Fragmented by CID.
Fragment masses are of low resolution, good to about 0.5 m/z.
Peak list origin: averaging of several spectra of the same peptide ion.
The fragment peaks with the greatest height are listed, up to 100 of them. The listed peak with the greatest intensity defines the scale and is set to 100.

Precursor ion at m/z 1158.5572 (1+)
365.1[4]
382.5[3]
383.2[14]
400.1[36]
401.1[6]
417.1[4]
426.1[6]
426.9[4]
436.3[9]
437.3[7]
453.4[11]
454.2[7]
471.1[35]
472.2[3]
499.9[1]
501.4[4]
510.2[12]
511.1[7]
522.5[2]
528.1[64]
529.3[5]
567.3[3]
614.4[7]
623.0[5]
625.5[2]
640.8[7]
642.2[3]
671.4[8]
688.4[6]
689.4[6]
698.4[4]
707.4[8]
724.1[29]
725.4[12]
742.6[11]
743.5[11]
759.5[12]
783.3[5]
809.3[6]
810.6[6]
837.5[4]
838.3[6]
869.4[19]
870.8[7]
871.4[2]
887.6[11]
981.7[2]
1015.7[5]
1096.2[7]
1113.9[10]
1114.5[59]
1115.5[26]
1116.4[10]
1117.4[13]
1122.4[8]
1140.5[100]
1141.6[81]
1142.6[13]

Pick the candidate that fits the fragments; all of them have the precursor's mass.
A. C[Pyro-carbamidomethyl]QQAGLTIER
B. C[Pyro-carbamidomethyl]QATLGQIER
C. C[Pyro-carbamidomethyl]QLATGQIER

(A)

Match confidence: 99%
Fragment annotation: 759.5 y7 | 887.6 y8 | 400.1 b3 | 471.1 b4 | 528.1 b5 | 869.4 y8-H2O | 510.2 b5-H2O | 1140.5 prec-H2O | 401.1 b3+i | 472.2 b4+i